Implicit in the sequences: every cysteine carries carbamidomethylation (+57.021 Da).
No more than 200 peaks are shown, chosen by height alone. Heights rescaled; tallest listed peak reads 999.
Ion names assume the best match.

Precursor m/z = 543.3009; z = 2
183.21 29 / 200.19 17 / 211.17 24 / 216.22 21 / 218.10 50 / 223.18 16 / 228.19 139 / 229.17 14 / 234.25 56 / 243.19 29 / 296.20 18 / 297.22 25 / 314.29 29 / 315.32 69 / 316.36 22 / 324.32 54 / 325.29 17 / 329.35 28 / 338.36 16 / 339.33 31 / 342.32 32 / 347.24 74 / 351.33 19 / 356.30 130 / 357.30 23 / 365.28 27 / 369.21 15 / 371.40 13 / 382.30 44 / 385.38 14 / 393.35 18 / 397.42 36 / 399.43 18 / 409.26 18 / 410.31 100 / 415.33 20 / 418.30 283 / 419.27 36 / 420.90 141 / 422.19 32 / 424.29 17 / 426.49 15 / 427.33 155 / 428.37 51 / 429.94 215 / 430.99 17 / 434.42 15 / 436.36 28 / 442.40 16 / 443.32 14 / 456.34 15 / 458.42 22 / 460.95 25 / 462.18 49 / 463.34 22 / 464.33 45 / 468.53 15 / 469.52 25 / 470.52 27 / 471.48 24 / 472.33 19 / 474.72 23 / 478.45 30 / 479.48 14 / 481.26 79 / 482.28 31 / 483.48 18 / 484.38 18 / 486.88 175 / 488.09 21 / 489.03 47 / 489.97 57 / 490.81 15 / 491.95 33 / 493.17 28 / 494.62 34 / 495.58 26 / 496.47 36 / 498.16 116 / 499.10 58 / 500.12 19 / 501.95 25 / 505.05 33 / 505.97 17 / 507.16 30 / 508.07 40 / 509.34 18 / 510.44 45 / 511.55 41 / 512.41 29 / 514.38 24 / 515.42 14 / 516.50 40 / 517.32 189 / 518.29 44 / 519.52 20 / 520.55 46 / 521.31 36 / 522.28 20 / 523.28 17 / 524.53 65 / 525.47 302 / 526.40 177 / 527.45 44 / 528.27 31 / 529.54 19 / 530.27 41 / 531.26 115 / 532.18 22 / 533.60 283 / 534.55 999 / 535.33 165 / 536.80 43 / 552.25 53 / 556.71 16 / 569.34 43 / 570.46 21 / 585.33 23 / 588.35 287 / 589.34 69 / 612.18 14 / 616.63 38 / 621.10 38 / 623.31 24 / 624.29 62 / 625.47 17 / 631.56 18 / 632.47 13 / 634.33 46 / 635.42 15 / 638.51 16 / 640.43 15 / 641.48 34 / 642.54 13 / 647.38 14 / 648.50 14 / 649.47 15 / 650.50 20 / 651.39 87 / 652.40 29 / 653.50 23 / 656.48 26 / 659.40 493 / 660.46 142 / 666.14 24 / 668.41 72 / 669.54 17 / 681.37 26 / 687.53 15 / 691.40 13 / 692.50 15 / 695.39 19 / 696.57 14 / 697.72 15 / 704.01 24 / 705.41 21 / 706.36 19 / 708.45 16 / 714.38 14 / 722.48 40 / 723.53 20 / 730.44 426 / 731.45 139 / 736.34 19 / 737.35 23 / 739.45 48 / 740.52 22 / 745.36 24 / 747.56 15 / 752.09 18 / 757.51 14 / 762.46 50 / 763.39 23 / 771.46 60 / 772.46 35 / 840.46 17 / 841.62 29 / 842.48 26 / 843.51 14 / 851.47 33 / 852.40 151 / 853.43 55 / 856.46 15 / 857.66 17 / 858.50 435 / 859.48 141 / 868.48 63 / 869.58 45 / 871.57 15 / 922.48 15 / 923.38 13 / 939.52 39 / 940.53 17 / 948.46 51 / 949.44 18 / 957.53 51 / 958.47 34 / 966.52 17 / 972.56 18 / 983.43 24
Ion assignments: 218.10 [y2], 347.24 [y3], 418.30 [y4], 517.32 [y5], 588.35 [y6], 659.40 [y7], 730.44 [y8], 858.50 [y9], 429.94 [y9++], 486.88 [y10++], 228.19 [b2], 356.30 [b3], 427.33 [b4], 498.16 [b5], 569.34 [b6], 668.41 [b7], 739.45 [b8], 868.48 [b9], 939.52 [b10], 420.90 [y9-H2O++], 211.17 [b2-NH3], 410.31 [b4-NH3], 481.26 [b5-NH3], 651.39 [b7-NH3], 851.47 [b9-NH3], 534.55 [parent-H2O++], 357.30 [b3 isotope], 419.27 [y4 isotope], 428.37 [b4 isotope], 482.28 [b5-NH3 isotope], 518.29 [y5 isotope], 570.46 [b6 isotope], 589.34 [y6 isotope], 652.40 [b7-NH3 isotope], 660.46 [y7 isotope], 669.54 [b7 isotope], 731.45 [y8 isotope], 740.52 [b8 isotope], 859.48 [y9 isotope], 869.58 [b9 isotope], 940.53 [b10 isotope]
Best hit: LNQAAAVAEAK [almost certain]
Calculated monoisotopic mass: 1084.5877 Da
Mass error: -0.4 ppm
Bond coverage: 10 of 10
Observed mass: 1084.587 Da
Residues the ladder does not order: none

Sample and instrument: The sample under study is from Magallana gigas. Recorded for this sample: material: gill mitochondria; extract: phosphoprotein-enriched mitochondrial proteins. The peptides result from digestion with trypsin. The fragments were produced by CID. Expect fragment mass errors of up to 0.5 m/z.